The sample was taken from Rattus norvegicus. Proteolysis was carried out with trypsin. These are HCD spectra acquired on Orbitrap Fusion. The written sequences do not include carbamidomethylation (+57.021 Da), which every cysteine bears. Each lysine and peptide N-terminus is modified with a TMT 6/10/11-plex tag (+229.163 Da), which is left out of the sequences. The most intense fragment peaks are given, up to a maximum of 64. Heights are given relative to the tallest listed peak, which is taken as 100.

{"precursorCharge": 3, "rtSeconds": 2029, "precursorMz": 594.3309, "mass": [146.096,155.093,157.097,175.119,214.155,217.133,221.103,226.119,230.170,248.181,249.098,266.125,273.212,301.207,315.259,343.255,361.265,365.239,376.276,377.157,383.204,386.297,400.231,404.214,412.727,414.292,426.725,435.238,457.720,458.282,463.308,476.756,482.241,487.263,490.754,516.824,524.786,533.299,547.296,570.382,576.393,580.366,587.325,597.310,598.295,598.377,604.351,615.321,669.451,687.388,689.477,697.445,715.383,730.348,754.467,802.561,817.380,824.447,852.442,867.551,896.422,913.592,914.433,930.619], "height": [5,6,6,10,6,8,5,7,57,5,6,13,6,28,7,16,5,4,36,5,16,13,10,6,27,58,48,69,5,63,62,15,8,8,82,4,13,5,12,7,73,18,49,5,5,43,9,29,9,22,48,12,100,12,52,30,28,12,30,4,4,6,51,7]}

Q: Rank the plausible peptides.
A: ALPSVGLPSDQSPQR
ID confidence: 99%

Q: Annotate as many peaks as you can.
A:
175.119: y1
230.170: intact tag
273.212: a1
301.207: b1
383.204: y3-17
386.297: a2
400.231: y3
414.292: b2
457.720: y8^2
487.263: y4
570.382: a4
580.366: b4-18
597.310: y5-18
598.295: y5-17
598.377: b4
615.321: y5
669.451: a5
697.445: b5
730.348: y6
754.467: b6
817.380: y7
867.551: b7
896.422: y8-18
914.433: y8